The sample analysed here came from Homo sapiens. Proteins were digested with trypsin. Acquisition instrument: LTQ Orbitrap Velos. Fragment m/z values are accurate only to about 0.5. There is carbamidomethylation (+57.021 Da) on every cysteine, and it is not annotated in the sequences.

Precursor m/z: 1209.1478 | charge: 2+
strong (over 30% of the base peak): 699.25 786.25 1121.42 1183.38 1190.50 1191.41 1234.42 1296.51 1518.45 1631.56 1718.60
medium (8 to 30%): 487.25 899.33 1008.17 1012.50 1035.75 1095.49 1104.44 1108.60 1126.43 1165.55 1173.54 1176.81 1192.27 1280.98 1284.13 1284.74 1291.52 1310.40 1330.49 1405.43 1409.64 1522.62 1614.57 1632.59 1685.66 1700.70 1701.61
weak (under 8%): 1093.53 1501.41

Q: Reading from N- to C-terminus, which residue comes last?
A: It is arginine (R).

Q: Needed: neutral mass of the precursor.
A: 2416.281 Da, found by subtracting 1.00728 from the m/z and multiplying the difference by 2.

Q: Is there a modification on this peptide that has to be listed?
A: No, none to report.

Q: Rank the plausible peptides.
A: AEQQQFYLLLGNLLSPDNVVR (0.99)

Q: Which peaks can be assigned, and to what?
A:
1183.38	y11
786.25	y7
699.25	y6
1631.56	b14
1296.51	y12
1718.60	b15
1518.45	b13
1234.42	b10
1121.42	b9
899.33	y8
1409.64	y13
1126.43	y10
1008.17	b8
1012.50	y9
1685.66	y15
1614.57	b14-NH3
1173.54	y20(2+)
1522.62	y14
1701.61	b15-H2O M+1
1700.70	b15-H2O
1291.52	b11
487.25	y4
1104.44	b9-NH3
1632.59	b14 M+1
1405.43	b12
1501.41	b13-NH3
1093.53	a9

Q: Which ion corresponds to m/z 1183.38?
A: The m/z 1183.38 peak is y11, meaning the last 11 residues (GNLLSPDNVVR), charge 1+.

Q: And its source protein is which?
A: Importin-5 (IPO5, O00410), residues 6 to 26.

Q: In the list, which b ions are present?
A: b8, b9, b10, b11, b12, b13, b14 and b15.

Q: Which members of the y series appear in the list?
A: y4, y6, y7, y8, y9, y10, y11, y12, y13, y14, y15 and y20.